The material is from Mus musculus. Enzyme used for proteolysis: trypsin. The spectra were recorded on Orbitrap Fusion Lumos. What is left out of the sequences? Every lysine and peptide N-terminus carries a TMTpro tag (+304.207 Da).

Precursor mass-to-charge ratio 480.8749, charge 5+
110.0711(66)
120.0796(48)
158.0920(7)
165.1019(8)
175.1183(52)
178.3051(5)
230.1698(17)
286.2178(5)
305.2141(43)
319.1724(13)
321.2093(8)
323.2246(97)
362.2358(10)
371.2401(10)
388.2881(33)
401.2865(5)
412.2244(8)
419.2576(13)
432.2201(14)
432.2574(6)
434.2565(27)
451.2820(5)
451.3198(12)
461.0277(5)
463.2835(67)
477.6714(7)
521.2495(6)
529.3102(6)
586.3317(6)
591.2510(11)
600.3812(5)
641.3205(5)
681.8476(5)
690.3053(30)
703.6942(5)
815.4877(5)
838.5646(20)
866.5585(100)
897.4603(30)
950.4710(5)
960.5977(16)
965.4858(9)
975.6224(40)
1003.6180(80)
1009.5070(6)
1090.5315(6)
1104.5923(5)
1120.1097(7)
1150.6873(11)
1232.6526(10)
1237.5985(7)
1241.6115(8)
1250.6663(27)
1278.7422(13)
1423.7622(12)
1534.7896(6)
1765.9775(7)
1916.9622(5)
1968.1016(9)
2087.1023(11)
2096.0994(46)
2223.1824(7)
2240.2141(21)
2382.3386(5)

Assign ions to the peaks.
  110.07 immonium H
  120.08 immonium F
  158.09 y1-NH3
  175.12 y1
  305.21 cleaved tag
  432.22 y3
  434.26 b1
  690.31 y5
  838.56 a2
  866.56 b2
  975.62 a3
  1003.62 b3
  1104.59 y6-H2O
  1150.69 b4
  1232.65 y7-H2O
  1250.67 y7
  1278.74 b5
  1534.79 y9

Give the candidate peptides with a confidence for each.
EKHFQKEEQER (0.99)

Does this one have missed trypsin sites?
Total missed: 2 (after K2 and K6).

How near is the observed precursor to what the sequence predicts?
Theory gives m/z 480.8749; the error is then +0.1 ppm.

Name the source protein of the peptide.
MAP7 domain-containing protein 1 (Map7d1, A2AJI0), residues 701 to 711; number of other genes with the same peptide: 1.

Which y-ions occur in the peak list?
y1, y3, y5, y7 and y9.